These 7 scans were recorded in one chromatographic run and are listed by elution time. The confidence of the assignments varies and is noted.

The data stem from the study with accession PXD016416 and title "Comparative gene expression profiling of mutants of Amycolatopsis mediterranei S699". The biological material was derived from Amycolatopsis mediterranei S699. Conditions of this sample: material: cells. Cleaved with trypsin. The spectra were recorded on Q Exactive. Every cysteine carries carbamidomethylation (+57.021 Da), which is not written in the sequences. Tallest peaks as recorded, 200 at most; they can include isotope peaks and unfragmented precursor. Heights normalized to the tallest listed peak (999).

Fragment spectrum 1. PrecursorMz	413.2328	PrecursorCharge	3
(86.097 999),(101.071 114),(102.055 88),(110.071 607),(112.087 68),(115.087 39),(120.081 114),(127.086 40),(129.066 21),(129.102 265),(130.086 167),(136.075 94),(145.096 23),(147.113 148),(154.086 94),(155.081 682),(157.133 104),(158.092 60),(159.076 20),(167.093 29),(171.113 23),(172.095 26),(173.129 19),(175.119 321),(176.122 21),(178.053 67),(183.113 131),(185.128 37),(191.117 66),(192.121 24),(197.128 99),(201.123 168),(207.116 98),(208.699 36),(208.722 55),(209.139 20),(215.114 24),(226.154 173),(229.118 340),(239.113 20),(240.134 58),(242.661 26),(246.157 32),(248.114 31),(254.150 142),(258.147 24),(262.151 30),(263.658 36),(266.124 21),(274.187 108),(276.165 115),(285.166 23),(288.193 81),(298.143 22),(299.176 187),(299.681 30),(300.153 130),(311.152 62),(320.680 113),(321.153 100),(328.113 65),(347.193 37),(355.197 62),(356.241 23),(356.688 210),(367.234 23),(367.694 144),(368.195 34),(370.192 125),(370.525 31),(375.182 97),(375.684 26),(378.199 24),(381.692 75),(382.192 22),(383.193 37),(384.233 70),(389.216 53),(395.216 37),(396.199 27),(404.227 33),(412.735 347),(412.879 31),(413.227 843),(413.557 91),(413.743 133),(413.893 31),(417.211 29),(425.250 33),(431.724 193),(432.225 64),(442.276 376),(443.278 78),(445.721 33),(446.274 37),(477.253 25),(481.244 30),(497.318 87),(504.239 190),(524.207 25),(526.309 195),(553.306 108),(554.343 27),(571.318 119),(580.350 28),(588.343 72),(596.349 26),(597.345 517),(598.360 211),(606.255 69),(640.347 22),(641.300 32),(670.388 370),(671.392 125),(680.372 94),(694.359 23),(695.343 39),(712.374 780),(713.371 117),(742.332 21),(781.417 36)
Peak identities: no assignments
Shortlist: no peptide assigned
Part of the spectrum fits: RQVLTHDVDR (3+), giving y_1 175.119, b_2 285.166, b_3 384.233, y_3 389.216, b_4 497.318, y_4 504.239, y_5 641.300

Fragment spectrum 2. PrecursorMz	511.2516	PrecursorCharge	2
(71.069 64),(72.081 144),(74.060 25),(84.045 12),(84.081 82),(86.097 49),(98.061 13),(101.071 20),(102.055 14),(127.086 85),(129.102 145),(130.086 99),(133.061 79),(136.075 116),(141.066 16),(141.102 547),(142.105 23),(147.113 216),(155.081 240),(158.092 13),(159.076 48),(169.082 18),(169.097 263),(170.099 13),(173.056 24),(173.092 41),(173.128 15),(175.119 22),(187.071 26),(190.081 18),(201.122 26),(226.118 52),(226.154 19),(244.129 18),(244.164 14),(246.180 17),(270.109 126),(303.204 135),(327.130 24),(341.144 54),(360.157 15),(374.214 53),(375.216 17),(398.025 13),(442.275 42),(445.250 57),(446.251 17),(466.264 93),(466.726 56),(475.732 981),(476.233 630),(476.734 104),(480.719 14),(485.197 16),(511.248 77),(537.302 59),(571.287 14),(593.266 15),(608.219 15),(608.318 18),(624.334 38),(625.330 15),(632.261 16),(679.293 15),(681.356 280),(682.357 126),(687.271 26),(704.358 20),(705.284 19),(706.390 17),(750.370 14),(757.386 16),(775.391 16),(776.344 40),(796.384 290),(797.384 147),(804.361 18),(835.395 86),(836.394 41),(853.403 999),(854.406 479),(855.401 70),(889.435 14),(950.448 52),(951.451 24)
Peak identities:
y_1 +R	175.119
y_4 +PVA	442.275
y_6 +YT	706.390
b_2 +GE	187.071
b_7	776.344
y_1-17	158.092
a_2	159.076
parent^2+	511.248
imm V	72.081
imm T	74.060
imm E-18	84.045
imm E	102.055
imm Y	136.075
Shortlist:
  GEEYTPVAR - 0.50

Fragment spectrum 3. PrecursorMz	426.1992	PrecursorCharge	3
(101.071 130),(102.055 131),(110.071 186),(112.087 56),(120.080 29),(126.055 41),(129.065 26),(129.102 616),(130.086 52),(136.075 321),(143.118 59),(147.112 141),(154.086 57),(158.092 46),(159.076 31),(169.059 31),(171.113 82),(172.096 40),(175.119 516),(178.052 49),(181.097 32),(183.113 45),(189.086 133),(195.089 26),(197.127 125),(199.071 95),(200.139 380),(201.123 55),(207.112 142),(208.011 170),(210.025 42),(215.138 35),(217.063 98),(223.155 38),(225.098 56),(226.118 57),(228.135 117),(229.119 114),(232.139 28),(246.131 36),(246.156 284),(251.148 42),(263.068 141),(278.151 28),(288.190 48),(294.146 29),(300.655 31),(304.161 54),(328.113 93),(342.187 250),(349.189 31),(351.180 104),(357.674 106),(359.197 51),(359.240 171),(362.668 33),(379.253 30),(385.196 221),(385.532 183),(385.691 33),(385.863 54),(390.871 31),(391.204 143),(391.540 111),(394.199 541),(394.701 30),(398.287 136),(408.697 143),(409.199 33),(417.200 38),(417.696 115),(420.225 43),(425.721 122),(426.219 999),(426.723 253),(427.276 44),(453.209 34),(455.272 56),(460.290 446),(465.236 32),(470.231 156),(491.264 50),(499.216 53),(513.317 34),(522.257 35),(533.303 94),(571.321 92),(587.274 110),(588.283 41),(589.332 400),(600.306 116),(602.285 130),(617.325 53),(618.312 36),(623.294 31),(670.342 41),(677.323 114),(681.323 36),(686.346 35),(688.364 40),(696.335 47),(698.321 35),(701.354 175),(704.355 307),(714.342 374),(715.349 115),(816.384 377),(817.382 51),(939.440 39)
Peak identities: no assignments
Shortlist: unassigned

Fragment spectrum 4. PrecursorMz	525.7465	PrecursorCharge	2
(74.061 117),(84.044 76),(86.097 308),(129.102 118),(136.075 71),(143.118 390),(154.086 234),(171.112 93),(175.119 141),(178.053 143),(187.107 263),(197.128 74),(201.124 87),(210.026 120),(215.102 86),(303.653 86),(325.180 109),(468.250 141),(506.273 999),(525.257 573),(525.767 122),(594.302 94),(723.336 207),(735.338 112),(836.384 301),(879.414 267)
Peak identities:
y_1 +R	175.119
y_4 +PSF	506.273
y_7 +GGD	735.338
y_8 +T	836.384
b_2 +VD	215.102
a_2	187.107
imm T	74.061
Shortlist:
  VDTGGDPSFR - 0.90

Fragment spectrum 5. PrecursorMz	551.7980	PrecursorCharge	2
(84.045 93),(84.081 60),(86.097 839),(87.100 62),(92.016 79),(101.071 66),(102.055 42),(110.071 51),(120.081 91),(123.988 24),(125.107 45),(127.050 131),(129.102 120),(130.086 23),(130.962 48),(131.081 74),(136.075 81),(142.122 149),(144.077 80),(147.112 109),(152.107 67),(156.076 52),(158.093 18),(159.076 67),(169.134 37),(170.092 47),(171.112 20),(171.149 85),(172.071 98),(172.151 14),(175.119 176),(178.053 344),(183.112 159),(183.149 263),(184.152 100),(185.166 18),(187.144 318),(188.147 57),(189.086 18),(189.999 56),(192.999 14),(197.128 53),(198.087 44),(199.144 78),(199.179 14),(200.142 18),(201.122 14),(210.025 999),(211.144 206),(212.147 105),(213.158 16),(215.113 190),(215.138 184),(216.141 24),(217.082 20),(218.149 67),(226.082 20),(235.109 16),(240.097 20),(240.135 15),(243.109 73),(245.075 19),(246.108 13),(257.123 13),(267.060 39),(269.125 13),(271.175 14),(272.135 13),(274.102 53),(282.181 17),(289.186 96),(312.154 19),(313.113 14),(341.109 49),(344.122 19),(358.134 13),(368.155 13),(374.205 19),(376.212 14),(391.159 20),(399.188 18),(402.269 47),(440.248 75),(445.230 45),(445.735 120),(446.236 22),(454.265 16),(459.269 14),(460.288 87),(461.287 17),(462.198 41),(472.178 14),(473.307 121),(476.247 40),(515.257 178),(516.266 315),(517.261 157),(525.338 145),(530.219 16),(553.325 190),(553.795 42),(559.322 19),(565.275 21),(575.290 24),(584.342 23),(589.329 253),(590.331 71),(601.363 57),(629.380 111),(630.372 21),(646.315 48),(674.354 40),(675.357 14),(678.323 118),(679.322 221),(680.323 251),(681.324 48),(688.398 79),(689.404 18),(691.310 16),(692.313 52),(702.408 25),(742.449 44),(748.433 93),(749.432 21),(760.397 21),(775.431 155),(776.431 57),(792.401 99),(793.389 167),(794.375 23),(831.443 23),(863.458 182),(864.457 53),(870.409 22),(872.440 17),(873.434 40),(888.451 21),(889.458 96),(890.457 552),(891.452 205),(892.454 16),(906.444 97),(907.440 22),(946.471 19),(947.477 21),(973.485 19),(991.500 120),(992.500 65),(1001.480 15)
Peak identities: no assignments
Shortlist: no confident match

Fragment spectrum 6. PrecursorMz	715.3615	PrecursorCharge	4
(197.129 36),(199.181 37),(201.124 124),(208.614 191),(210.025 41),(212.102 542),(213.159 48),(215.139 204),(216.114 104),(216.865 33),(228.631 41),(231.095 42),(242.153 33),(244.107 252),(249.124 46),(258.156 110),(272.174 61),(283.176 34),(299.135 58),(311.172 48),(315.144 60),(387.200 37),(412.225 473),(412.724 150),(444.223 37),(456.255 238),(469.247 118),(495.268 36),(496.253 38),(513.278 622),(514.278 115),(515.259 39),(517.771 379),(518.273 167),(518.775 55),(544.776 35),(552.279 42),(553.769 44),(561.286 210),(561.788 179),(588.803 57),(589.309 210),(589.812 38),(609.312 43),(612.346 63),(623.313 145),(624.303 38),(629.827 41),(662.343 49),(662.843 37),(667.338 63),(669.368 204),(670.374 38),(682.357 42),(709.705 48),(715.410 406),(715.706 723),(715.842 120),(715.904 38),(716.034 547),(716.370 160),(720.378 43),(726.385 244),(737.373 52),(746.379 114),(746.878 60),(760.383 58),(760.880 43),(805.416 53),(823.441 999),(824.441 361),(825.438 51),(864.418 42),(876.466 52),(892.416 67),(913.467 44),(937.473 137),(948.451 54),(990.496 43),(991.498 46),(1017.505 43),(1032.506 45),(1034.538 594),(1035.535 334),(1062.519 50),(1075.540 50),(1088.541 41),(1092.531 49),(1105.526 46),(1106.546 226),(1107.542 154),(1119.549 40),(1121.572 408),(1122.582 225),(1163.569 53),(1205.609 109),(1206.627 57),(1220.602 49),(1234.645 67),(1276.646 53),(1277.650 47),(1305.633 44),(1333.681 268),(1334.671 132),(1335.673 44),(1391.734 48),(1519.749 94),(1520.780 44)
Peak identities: no assignments
Shortlist: unknown

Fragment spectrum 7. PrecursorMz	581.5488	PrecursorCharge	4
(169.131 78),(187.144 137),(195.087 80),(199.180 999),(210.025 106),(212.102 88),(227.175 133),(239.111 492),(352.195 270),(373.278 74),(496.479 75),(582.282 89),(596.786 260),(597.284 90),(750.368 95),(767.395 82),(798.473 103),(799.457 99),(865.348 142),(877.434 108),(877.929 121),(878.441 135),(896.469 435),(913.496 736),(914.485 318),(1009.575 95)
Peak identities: no assignments
Shortlist: unknown